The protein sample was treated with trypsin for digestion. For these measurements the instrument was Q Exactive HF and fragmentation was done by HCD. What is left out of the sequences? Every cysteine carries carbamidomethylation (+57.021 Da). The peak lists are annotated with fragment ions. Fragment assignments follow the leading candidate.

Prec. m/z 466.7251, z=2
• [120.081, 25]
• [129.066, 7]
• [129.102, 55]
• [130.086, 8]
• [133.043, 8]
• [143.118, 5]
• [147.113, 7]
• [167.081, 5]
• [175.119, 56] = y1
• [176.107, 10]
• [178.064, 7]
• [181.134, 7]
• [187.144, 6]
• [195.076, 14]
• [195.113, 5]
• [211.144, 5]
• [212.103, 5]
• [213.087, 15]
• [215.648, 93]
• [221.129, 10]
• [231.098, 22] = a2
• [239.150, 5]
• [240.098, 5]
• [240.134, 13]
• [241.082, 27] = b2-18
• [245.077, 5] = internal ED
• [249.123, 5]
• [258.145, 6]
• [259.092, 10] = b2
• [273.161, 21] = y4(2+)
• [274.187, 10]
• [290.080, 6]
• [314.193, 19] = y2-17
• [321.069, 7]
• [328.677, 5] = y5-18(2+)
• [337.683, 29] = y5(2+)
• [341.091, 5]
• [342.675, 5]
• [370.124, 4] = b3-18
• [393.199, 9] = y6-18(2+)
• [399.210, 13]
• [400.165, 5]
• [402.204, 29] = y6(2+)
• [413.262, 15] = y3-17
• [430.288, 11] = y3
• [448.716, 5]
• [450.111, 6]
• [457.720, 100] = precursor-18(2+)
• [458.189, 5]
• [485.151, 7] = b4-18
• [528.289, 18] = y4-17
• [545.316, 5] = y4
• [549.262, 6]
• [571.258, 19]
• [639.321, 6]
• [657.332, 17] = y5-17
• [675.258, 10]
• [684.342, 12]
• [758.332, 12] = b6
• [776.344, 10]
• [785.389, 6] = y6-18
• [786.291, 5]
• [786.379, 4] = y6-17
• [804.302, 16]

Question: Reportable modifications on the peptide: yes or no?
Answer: Negative.

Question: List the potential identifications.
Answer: EEEDVRR (0.99)

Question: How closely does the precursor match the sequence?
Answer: The error is -0.3 ppm relative to the theoretical m/z of 466.7252.